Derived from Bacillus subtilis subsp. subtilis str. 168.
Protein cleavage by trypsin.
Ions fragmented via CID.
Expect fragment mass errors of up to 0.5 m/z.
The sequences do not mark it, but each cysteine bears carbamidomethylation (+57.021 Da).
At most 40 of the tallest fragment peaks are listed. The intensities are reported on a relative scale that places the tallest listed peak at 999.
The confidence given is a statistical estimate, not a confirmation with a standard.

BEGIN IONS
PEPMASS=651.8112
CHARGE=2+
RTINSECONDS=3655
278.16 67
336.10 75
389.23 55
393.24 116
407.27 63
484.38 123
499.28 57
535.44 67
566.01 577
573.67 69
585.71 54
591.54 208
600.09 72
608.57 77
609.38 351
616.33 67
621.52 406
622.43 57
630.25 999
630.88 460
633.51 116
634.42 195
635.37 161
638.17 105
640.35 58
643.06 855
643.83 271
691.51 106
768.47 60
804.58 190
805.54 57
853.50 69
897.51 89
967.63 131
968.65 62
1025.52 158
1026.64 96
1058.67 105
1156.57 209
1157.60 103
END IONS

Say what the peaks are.
y2 +MK at 278.16 | y4 +EQ at 535.44 | y5 +R at 691.51 | y6 +L at 804.58 | y7 +Y at 967.63 | y7(2+) at 484.38 | y8(2+) +Y at 566.01 | b2 +(carb)-EY at 336.10 | b3 +Y at 499.28 | b5 +LR at 768.47 | b6 +E at 897.51 | b7 +Q at 1025.52 | b8 +M at 1156.57 | y3-NH3 at 389.23 | precursor-H2O(2+) at 643.06 | y6 M+1 at 805.54 | y7 M+1 at 968.65 | b7 M+1 at 1026.64 | b8 M+1 at 1157.60

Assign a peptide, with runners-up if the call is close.
1. (carb)-EYYLREQMK - very likely

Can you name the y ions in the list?
y2, y4, y5, y6, y7 and y8.

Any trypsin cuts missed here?
After R5; 1 in total.